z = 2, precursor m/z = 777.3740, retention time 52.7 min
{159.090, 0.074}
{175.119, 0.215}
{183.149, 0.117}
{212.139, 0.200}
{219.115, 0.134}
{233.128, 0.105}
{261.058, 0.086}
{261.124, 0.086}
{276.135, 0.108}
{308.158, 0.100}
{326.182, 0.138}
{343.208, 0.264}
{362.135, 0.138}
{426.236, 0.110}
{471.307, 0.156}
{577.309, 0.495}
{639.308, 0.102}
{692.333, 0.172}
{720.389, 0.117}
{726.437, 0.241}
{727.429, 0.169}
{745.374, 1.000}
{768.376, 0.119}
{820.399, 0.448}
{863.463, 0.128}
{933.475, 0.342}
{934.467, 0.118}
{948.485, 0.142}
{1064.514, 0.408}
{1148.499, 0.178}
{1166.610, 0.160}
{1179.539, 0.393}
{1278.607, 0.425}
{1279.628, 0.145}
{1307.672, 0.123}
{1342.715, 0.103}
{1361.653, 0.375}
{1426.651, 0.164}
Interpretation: KM[Oxidation]VDMLQDSFPAR [near certain, 99%]
Theoretical neutral mass: 1552.7378 Da
Precursor mass error: -2.8 ppm
Matched intensity: 66%
Backbone bonds with an ion: 9 of 12
Protein: Retinaldehyde-binding protein 1 (RLBP1, P12271)
Position in protein: 222-234
Protein's organism: Homo sapiens
Stretches of unproven order: K1-M2, S9-F10, P11-A12
Fragment annotation: 175.119 (y1); 343.208 (y3); 577.309 (y5); 692.333 (y6); 820.399 (y7); 933.475 (y8); 1064.514 (y9); 1179.539 (y10); 1278.607 (y11); 276.135 (b2); 326.182 (y3-17); 1361.653 (y12-64); 212.139 (b2-64); 426.236 (b4-64); 745.374 (p-64(2+)); 768.376 (p-18(2+)); 362.135 (internal M[Oxidation]VD)

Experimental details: Material from Homo sapiens was analysed. Proteolytic enzyme: trypsin. MS used: Orbitrap Fusion Lumos.